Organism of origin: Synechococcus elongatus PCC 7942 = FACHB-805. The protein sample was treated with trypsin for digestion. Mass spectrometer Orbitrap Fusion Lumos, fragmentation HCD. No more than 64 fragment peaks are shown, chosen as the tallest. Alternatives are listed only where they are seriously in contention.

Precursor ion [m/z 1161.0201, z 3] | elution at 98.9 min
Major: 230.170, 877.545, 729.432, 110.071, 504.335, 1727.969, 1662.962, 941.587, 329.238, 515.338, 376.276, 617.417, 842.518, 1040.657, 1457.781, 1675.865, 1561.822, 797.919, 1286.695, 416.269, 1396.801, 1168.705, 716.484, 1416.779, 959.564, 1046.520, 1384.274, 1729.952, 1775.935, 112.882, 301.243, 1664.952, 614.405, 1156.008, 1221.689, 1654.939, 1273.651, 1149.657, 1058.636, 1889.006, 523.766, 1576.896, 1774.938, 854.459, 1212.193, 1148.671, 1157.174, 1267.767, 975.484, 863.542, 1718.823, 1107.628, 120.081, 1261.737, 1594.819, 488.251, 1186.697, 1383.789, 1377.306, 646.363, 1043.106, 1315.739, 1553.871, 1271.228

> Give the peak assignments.
whole tag: 230.170
a1: 301.243
b1: 329.238
y1: 376.276
b2: 416.269
y2: 504.335
b3: 515.338
b4: 614.405
y3: 617.417
y4: 716.484
b5: 729.432
b6: 842.518
b12^2+: 877.545
b7: 941.587
y6: 959.564
b8: 1040.657
y14^2+: 1043.106
y7: 1058.636
y15^2+: 1107.628
y16-17^2+: 1148.671
y16^2+: 1157.174
b9: 1168.705
y8: 1186.697
b18^2+: 1212.193
b19^2+: 1261.737
b10: 1267.767
y9: 1315.739
b11: 1396.801
y10: 1416.779
y24^2+: 1576.896
y13: 1727.969

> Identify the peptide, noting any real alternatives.
[+229.1629]-VSVVDLVVQVEK[+229.1629]PTITEQVNEVLQK[+229.1629]
Estimated confidence: 0.99

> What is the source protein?
Glyceraldehyde-3-phosphate dehydrogenase (gap2, Q9R6W2), residues 242 to 266 (other genes whose proteins hold it: 1).

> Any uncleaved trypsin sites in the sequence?
Missed sites: 0.

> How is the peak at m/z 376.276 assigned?
The peak at m/z 376.276 is assigned to y1, which represents the last residue (K), charge 1+.

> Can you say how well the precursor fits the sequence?
The computed m/z is 1161.0214; the error is therefore -1.1 ppm.